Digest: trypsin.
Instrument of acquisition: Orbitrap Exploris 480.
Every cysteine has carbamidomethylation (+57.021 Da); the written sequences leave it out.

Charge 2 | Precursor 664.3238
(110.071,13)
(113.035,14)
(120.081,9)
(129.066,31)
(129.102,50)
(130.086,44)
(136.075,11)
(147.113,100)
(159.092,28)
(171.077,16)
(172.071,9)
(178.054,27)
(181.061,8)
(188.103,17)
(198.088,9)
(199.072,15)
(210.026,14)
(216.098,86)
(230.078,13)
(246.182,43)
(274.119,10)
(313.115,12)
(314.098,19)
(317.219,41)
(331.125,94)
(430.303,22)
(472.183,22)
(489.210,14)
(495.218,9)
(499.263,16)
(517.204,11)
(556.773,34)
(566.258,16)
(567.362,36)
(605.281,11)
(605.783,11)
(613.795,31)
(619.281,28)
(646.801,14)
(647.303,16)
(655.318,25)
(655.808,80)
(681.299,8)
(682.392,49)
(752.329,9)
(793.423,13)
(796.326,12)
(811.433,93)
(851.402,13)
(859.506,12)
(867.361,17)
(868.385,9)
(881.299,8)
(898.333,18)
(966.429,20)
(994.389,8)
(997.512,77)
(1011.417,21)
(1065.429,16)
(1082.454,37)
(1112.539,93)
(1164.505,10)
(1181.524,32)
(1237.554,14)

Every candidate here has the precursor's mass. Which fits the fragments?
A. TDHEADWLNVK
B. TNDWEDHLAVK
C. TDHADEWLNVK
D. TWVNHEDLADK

Best fit: B

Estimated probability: 0.99
Annotated peaks: 147.11 is y_1 +K | 246.18 is y_2 +V | 317.22 is y_3 +A | 430.30 is y_4 +L | 567.36 is y_5 +H | 682.39 is y_6 +D | 811.43 is y_7 +E | 997.51 is y_8 +W | 499.26 is y_8^2 | 1112.54 is y_9 +D | 556.77 is y_9^2 | 613.80 is y_10^2 +N | 216.10 is b_2 +TN | 331.13 is b_3 +D | 517.20 is b_4 +W | 898.33 is b_7 +EDH | 1011.42 is b_8 +L | 1082.45 is b_9 +A | 1181.52 is b_10 +V | 129.10 is y_1-18 | 130.09 is y_1-17 | 793.42 is y_7-18 | 605.28 is y_10-17^2 | 198.09 is b_2-18 | 199.07 is b_2-17 | 313.12 is b_3-18 | 314.10 is b_3-17 | 881.30 is b_7-17 | 994.39 is b_8-17 | 1065.43 is b_9-17 | 1164.51 is b_10-17 | 188.10 is a_2 | 489.21 is a_4 | 655.32 is p-18^2 | 655.81 is p-17^2 | 230.08 is int ND | 495.22 is int EDHL | 110.07 is immonium H | 159.09 is immonium W | 605.78 is y_10-17^2+i